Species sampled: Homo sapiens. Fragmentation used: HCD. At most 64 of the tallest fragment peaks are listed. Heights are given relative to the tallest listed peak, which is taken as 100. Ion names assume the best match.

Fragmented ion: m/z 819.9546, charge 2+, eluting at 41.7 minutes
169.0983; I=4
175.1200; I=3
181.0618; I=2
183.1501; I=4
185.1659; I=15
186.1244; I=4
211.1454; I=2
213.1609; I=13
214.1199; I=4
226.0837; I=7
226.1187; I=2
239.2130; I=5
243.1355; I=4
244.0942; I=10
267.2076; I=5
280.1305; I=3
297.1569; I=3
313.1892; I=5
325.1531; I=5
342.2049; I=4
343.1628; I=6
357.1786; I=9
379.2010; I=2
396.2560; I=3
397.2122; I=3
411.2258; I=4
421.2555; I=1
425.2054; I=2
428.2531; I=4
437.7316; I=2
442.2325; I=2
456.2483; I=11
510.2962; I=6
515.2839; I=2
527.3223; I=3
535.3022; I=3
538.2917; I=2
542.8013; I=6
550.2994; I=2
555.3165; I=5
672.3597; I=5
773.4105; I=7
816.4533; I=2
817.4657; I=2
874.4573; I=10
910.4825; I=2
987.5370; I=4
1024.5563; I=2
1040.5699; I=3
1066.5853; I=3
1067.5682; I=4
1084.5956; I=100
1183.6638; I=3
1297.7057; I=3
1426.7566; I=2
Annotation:
- 175.1200: y1
- 183.1501: internal-PL-28
- 185.1659: a2
- 186.1244: internal-NV-28
- 211.1454: internal-PL
- 213.1609: b2
- 214.1199: internal-NV
- 226.0837: internal-EN-18
- 243.1355: internal-LE
- 244.0942: internal-EN
- 325.1531: internal-ENV-18
- 342.2049: b3
- 343.1628: internal-ENV
- 357.1786: internal-LEN
- 421.2555: y3
- 428.2531: a4
- 437.7316: y7^2
- 456.2483: b4
- 527.3223: a5
- 535.3022: y4
- 538.2917: b5-17
- 542.8013: y9^2
- 550.2994: internal-PLTTH
- 555.3165: b5
- 672.3597: y5
- 773.4105: y6
- 874.4573: y7
- 987.5370: y8
- 1066.5853: y9-18
- 1067.5682: y9-17
- 1084.5956: y9
- 1183.6638: y10
- 1297.7057: y11
- 1426.7566: y12
Peptide: VLENVPLTTHNFVR - high, 99%
Precursor error: +3.5 ppm
From protein: Serine/threonine-protein kinase B-raf (BRAF, P15056)
Measured neutral mass: 1637.895 Da
Order not shown by the fragments: V1-L2, F12-V13